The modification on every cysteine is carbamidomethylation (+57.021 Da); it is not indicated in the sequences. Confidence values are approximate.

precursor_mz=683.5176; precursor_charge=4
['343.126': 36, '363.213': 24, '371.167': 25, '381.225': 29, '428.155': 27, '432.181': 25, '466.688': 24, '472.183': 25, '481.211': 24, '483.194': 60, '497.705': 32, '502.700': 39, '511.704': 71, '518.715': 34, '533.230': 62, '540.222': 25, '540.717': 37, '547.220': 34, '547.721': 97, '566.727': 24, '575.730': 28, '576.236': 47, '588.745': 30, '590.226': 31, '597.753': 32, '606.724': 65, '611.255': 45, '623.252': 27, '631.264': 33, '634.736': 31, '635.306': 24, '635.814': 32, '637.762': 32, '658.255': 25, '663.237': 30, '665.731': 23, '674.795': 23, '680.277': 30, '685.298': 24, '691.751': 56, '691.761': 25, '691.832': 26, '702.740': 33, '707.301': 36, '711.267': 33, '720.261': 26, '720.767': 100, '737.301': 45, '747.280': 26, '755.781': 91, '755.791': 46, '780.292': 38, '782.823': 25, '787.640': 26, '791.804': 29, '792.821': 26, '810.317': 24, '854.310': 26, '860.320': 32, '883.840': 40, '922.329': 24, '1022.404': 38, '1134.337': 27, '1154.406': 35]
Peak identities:
381.23 y3 +PHK
854.31 y6 +Y[Phospho]DD
1154.41 y9 +GEN
634.74 y11++ +GG
663.24 y12++ +G
691.75 y13++ +G
720.26 y14++ +G
755.78 y15++ +A
883.84 y19++
623.25 b7
680.28 b8 +G
737.30 b9 +G
483.19 b13++
1022.40 b14 +G
511.70 b14++
547.22 b15++ +A
575.73 b16++ +G
611.26 b17++ +A
363.21 y3-H2O
711.27 y14-H2O++
747.28 y15-NH3++
502.70 b14-H2O++
566.73 b16-H2O++
637.76 b18-H2O++
Ranking: {"AGDQHGGGGGGGGGAGAAGGGGGGENY[Phospho]DDPHK": "high"}
PTMs: phosphorylation on Y27; Molecular formula: C104H152N39O47P; Error: -1.0 ppm; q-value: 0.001; Residues whose order the peaks leave open: A1-G7, G24-N26, Y27-D29, P30-K32

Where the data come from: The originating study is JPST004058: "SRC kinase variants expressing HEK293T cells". Biological source: Homo sapiens. Experimental condition: strain: HEK293T; material: cell lysate; extract: TiO2 phosphopeptide enrichment. The digestion used trypsin.